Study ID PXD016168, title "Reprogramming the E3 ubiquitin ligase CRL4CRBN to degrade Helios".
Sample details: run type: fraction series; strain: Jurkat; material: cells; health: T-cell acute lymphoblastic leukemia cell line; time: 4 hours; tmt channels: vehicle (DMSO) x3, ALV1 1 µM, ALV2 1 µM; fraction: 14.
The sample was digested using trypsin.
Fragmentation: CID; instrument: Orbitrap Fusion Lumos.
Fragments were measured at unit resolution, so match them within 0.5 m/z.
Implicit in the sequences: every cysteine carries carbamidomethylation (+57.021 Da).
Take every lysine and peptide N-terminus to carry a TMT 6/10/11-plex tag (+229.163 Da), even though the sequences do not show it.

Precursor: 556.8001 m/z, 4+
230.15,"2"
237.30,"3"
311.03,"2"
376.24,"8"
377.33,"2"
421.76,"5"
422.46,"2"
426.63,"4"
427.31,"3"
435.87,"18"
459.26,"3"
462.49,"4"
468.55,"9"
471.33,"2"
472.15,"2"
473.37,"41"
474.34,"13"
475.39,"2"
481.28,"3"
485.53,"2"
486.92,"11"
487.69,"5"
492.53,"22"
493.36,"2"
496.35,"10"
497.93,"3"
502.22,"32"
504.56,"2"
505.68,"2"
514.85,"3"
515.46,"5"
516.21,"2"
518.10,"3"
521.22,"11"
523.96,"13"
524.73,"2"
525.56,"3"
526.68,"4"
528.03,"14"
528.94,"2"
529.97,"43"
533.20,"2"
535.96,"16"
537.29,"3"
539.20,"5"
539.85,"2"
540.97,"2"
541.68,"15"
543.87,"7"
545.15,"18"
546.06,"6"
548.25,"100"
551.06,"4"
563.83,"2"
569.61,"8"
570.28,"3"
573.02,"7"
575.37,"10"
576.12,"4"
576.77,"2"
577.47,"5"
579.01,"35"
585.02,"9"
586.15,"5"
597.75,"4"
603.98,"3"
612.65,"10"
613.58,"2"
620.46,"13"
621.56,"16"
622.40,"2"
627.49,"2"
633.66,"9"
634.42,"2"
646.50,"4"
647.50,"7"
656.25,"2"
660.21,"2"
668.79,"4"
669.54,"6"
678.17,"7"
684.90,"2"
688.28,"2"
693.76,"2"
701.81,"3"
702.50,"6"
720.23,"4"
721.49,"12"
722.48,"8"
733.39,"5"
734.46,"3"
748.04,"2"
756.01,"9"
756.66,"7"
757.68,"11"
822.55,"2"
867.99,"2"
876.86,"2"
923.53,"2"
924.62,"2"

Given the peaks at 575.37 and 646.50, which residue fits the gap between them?
Here the gap is 71.13, a match for alanine (A) with its residue mass of 71.04.

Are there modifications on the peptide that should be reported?
No reportable modification.

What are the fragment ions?
376.24 y1 | 377.33 y1 M+1 | 435.87 b6^2 | 468.55 b11^3 | 473.37 y2 | 474.34 y2 M+1 | 492.53 b7^2 | 502.22 b12^3 | 528.03 b8^2 | 535.96 b13^3 | 575.37 b3 | 585.02 b14^3 | 620.46 y3 | 621.56 y9^2 | 633.66 b10^2 | 646.50 b4 | 721.49 y4 | 733.39 b5 | 822.55 y5

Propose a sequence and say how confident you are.
DTEASHLAPNHTTFPK 99%